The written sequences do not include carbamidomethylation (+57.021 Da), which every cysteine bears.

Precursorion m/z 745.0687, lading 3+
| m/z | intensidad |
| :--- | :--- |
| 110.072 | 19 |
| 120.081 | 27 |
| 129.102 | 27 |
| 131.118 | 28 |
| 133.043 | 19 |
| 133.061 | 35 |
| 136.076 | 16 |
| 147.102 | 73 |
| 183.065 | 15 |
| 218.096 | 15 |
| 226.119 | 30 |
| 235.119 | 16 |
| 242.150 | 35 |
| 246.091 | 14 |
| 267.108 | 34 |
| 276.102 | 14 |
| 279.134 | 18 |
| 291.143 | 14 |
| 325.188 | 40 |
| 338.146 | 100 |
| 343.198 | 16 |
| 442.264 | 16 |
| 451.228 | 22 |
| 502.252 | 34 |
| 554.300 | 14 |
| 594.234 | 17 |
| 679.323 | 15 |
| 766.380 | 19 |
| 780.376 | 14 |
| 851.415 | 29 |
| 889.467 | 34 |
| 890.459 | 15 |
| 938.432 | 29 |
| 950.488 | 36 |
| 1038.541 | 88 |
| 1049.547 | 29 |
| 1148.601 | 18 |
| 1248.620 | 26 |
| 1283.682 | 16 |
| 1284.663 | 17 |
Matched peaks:
m/z 554.300: y6
m/z 889.467: y9
m/z 1283.682: y13
m/z 226.119: b3
m/z 766.380: b11
m/z 950.488: b13
m/z 110.072: imm(H)
Rank 1: PGAGGGVGAAALAPSPLPHTPAGGPR 60%; else none of these 40%
Measured neutral mass: 2232.184 Da

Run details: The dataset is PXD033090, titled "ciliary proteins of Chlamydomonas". The sample material stems from Chlamydomonas reinhardtii. Recorded for this sample: strain: 21gr (CC-1690, mt+); genotype: wild type; material: cilia. Enzyme: trypsin. MS2 spectra: HCD, acquired on Q Exactive HF.